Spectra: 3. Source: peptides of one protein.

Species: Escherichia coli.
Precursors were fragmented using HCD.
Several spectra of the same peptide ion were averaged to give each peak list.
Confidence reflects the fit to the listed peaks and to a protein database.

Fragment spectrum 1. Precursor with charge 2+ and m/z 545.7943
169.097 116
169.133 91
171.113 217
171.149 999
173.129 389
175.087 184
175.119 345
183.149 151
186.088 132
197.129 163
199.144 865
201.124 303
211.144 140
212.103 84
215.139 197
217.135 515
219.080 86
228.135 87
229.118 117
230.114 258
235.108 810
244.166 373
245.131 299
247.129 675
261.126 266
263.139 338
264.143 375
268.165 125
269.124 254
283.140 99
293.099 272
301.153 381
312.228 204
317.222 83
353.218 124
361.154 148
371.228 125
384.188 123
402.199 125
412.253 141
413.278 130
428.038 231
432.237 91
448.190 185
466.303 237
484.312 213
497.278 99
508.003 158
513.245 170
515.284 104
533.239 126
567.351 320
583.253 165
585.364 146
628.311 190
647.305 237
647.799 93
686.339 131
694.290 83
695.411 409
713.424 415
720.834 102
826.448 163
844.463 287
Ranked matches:
#1 VVITATQMLD | 99%
Marked peaks:
- 171.149: a2
- 199.144: b2
- 229.118: y2-H2O
- 247.129: y2
- 283.140: internal-ATQ-H2O
- 301.153: internal-ATQ
- 312.228: b3
- 361.154: internal-TQM
- 402.199: internal-TATQ
- 413.278: b4
- 466.303: b5-H2O
- 484.312: b5
- 567.351: b6-H2O
- 585.364: b6
- 695.411: b7-H2O
- 713.424: b7
- 826.448: b8-H2O
- 844.463: b8

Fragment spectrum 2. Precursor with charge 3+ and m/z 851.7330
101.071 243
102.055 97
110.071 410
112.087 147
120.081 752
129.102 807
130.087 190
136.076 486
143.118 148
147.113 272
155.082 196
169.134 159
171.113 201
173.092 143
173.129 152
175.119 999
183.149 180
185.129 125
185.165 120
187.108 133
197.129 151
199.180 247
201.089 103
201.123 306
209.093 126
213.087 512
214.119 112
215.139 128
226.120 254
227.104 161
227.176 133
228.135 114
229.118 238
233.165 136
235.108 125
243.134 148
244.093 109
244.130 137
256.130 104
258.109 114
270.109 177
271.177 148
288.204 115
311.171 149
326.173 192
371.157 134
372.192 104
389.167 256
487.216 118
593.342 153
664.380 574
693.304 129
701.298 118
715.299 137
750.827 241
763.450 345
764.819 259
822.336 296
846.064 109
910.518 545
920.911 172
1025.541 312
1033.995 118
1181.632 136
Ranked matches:
#1 DKQDLIFGC(+57.02)EQGVDFVAASFIR with a potassium ion in place of a proton (+37.956 Da) (unlocalised) | 99%
Marked peaks:
- 101.071: immonium Q
- 112.087: immonium R-NH3
- 120.081: immonium F
- 143.118: internal-VA-CO
- 171.113: internal-VA
- 175.119: y1
- 199.180: internal-LI-CO
- 201.123: internal-DL-CO
- 226.120: b2-H2O
- 227.104: b2-NH3
- 227.176: internal-LI
- 229.118: internal-DL
- 235.108: b4-H2O(2+)
- 244.093: internal-QD
- 244.130: b2
- 271.177: y2-NH3
- 288.204: y2
- 372.192: b3
- 487.216: b4
- 593.342: y5
- 664.380: y6
- 715.299: b12(2+)
- 763.450: y7
- 822.336: b14(2+)
- 846.064: prec-NH3(3+)
- 910.518: y8
- 920.911: y16(2+)
- 1025.541: y9
- 1033.995: y18(2+)
- 1181.632: y11

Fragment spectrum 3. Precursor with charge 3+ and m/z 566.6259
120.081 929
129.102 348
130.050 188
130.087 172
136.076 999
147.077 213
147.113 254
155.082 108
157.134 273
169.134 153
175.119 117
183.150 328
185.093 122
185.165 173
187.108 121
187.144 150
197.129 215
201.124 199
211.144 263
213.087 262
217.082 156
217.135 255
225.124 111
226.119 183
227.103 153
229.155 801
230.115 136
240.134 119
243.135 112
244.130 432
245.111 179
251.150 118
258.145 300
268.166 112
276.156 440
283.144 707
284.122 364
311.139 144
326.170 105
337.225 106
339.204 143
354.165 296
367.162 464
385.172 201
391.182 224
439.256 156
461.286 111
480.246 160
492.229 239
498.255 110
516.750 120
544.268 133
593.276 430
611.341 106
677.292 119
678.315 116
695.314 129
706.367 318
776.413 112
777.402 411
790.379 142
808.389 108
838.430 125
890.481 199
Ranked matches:
#1 YFPDATILALTTN(+0.98)EK | 99%
Marked peaks:
- 120.081: immonium F
- 129.102: y1-H2O
- 130.087: y1-NH3
- 136.076: immonium Y
- 147.113: y1
- 185.093: internal-PD-CO
- 213.087: internal-PD
- 217.082: internal-TN(+0.98)
- 258.145: y2-H2O
- 276.156: y2
- 283.144: a2
- 284.122: internal-PDA
- 311.139: b2
- 385.172: internal-PDAT
- 391.182: y3
- 492.229: y4
- 498.255: internal-PDATI
- 593.276: y5
- 611.341: internal-PDATIL
- 677.292: b6-H2O
- 695.314: b6
- 706.367: y6
- 777.402: y7
- 790.379: b7-H2O
- 808.389: b7
- 890.481: y8

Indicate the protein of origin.
Pyruvate kinase I (pykF, P0AD61).

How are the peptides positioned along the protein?
DKQDLIFGCEQGVDFVAASFIR (174-195), VVITATQMLD (273-282), YFPDATILALTTNEK (390-404).

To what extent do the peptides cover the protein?
Coverage = 47/470 residues = 10%.